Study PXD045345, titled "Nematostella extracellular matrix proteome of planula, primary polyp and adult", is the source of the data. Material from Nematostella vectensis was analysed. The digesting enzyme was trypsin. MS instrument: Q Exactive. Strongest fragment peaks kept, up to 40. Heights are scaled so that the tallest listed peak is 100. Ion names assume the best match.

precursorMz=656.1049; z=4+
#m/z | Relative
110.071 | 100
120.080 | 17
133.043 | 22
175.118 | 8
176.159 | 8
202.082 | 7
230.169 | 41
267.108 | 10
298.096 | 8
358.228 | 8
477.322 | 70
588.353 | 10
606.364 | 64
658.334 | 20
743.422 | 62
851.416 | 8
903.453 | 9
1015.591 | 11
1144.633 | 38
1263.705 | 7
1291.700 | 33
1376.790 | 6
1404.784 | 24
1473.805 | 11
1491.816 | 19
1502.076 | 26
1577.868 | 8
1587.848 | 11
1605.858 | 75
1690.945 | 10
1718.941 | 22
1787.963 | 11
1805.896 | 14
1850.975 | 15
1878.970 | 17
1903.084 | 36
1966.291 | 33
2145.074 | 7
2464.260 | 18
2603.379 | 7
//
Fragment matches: 477.322: y2 | 606.364: y3 | 743.422: y4 | 903.453: y5 | 358.228: b1 | 658.334: b4 | 1015.591: b5 | 1144.633: b6 | 1291.700: b7 | 1404.784: b8 | 1491.816: b9 | 1605.858: b10 | 1718.941: b11 | 1878.970: b12 | 2145.074: b14 | 588.353: y3-H2O | 1473.805: b9-H2O | 1587.848: b10-H2O | 1263.705: a7 | 1376.790: a8 | 1577.868: a10 | 1690.945: a11 | 1850.975: a12 | 202.082: int(SN) | 267.108: int(HE) | 298.096: int(C[Carbamidomethyl]H) | 110.071: imm(H) | 120.080: imm(F) | 133.043: imm(C(cam)) | 230.169: cleaved tag
What it could be: {"[TMT6plex]-QANDK[TMT6plex]EFLSNLC[Carbamidomethyl]HETK[TMT6plex]": 0.99}
Elemental formula: C105[13C]12H188N27[15N]3O35S | Calculated monoisotopic mass: 2620.3888 Da | Intensity explained: 82% | Bond coverage: 12 of 15 | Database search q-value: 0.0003 | Taxon: Nematostella vectensis | Observed mass: 2620.390 Da